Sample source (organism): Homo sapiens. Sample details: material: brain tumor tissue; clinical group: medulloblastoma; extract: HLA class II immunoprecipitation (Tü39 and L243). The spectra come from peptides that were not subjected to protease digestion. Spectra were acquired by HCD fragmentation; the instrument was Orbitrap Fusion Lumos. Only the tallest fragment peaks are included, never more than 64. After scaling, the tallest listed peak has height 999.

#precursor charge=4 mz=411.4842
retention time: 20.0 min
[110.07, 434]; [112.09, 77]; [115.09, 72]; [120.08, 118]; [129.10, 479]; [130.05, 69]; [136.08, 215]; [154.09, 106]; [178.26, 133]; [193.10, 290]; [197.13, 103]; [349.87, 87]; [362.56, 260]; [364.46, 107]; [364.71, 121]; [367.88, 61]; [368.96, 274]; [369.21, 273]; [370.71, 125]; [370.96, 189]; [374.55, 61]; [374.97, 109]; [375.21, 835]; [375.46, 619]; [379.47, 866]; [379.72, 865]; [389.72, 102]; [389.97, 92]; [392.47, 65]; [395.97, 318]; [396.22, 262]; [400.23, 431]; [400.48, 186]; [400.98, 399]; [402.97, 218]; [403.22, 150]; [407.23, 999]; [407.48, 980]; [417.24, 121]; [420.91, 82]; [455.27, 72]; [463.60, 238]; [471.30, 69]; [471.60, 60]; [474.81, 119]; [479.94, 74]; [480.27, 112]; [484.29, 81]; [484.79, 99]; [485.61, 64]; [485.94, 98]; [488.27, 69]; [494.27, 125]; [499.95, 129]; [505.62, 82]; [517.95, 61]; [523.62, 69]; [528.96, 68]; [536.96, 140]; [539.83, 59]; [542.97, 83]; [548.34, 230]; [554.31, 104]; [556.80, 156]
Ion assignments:
- y3, 400.23
- y5, 554.31
- y1-NH3, 130.05
- a2, 193.10
- prec-NH3 4+, 407.23
- immonium R-NH3, 112.09
- immonium F, 120.08
- immonium Y, 136.08
- prec-NH3 4+ iso1, 407.48
Peptide: GYRPRFRRGPPRQ
Confidence: weak, 60%
Neutral mass: 1641.908 Da